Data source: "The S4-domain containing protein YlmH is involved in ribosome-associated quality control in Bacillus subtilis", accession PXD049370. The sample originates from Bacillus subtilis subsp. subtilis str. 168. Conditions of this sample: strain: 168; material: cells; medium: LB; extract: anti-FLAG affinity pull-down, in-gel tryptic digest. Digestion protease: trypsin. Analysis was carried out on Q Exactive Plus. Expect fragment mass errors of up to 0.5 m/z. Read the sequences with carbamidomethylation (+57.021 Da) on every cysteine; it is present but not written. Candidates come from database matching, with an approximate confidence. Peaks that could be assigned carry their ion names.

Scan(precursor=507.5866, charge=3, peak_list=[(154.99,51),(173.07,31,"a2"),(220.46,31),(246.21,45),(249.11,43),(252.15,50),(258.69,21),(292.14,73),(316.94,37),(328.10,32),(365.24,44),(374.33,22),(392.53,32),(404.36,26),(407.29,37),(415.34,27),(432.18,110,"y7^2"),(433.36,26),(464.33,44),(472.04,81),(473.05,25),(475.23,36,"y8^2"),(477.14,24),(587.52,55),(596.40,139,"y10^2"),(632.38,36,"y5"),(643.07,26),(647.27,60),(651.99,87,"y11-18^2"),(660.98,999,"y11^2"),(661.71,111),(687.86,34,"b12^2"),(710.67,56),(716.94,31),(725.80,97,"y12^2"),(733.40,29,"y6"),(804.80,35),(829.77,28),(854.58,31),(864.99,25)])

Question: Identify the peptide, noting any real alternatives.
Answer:
- AEEELSETESIRK [99%]

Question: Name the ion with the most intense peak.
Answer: The signal at m/z 660.98 corresponds to y11^2, namely the last 11 residues (EELSETESIRK), charge 2+.